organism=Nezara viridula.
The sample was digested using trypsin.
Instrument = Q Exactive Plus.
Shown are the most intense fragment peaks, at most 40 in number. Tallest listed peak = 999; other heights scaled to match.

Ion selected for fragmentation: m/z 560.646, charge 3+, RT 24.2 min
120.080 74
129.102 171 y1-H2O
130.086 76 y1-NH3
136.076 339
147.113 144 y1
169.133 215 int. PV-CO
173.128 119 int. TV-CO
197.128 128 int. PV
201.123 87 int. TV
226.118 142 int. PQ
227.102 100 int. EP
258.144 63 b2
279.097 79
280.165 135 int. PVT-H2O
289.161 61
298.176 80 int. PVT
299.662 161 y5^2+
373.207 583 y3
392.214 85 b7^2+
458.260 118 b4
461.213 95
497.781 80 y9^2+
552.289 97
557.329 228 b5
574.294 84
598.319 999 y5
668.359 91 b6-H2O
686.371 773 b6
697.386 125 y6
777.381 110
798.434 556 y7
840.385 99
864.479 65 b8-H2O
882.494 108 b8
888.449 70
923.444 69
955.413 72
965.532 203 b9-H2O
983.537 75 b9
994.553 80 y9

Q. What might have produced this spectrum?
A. KETVVEPVTVPQPEK (firm, 99%)

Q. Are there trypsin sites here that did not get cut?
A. 1, on the C-terminal side of K1.

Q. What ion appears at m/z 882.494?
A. You are looking at b8 at m/z 882.494, which corresponds to the first 8 residues (KETVVEPV), charge 1+.

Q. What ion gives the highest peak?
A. m/z 598.319 represents y5, namely the last 5 residues (PQPEK), charge 1+.

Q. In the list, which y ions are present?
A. y1, y3, y5, y6, y7 and y9.